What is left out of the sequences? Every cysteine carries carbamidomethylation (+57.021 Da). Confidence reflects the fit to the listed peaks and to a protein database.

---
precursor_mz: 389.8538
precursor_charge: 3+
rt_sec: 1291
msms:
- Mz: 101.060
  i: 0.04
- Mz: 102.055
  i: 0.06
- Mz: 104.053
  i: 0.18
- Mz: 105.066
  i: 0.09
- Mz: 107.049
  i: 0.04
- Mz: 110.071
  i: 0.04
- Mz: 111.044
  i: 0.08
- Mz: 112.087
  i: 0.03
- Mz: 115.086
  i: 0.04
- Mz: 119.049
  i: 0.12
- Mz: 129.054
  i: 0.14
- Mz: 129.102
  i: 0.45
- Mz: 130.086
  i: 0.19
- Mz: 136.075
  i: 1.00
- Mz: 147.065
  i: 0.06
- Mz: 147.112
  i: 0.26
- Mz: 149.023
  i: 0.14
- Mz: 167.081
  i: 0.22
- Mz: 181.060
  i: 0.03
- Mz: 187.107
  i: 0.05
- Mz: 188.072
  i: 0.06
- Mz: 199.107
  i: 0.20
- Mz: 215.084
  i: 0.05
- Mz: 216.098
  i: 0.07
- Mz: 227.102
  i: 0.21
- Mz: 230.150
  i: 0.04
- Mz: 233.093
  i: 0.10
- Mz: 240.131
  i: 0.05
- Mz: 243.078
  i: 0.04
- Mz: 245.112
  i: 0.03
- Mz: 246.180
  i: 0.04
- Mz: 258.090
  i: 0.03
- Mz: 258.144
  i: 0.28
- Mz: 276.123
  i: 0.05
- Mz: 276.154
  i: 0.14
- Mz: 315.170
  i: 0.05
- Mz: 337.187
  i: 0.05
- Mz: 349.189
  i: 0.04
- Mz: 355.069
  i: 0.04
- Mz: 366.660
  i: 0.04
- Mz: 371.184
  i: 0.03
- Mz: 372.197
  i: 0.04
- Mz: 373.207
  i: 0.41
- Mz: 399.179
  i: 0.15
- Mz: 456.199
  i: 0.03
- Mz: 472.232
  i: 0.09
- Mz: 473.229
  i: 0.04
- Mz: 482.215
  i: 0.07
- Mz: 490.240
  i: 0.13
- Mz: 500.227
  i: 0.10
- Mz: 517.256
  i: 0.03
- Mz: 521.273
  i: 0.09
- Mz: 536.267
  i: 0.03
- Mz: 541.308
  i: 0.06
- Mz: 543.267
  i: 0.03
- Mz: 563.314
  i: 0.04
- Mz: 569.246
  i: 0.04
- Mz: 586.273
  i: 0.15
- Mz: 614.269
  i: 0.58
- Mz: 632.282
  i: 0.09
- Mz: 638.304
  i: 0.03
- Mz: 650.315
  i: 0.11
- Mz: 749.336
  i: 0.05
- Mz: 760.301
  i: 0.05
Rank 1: EMRTNYPEK
Chance of being right: 0.99
Modifications: none; Molecular formula: C49H78N14O17S; Error: +0.5 ppm; Matched intensity: 65%; Cleavages seen: 5 of 8; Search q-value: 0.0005; Protein's organism: Bacillus subtilis; Measured neutral mass: 1166.540 Da
Fragment assignments:
imm Y 136.075
b5-H2O 614.269
y1-H2O 129.102
y3 373.207
y2-H2O 258.144
y1 147.112
int(PE) 227.102
int(PE-CO) 199.107
y1-NH3 130.086
imm M 104.053
b3-H2O 399.179
y2 276.154
y5 650.315
b4-H2O 500.227
a2 233.093
b5 632.282
int(TN) 216.098
a1 102.055
y3(2+) 187.107
b2-H2O 243.078
int(RTN) 372.197
y4 536.267
imm R-NH3 112.087

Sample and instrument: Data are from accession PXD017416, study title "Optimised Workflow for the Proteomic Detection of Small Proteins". Taxonomy: Bacillus subtilis subsp. subtilis str. 168. The sample: strain: 168 trp+; material: cells (intracellular proteins); extract: Lys-C digest; method: Q Exactive, HCD. The spectra were recorded with HCD fragmentation.